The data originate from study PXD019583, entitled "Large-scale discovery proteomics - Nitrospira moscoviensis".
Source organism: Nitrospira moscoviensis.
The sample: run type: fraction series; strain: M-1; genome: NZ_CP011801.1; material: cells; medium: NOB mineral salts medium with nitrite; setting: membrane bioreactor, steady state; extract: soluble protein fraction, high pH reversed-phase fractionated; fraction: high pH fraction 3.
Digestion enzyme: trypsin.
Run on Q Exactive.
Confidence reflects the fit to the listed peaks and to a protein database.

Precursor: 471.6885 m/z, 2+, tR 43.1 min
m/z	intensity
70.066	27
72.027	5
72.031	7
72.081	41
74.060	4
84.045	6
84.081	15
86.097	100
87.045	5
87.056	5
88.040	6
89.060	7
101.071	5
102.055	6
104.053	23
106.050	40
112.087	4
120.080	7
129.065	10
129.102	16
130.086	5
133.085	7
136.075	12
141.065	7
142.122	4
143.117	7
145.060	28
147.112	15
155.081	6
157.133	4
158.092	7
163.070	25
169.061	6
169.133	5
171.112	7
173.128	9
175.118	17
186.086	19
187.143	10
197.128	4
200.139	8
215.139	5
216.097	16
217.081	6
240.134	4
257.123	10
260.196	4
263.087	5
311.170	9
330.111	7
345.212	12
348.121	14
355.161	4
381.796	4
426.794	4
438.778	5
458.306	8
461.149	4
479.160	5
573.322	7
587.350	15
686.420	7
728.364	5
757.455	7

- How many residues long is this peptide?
  9 residues in total.

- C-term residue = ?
  That is serine (S).

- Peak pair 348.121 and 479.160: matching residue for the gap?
  The distance between the peaks is 131.039, which fits the residue mass of methionine (M), 131.040.

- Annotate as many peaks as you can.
  106.05 is y1 +S, 163.07 is y2 +G, 348.12 is b3 +MSE, 479.16 is b4 +M, 88.04 is y1-H2O, 145.06 is y2-H2O, 216.10 is y3-H2O, 330.11 is b3-H2O, 461.15 is b4-H2O, 72.08 is imm V, 84.05 is imm E-H2O, 102.06 is imm E, 104.05 is imm M

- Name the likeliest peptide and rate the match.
  #1 MSEMMVAGS (98%)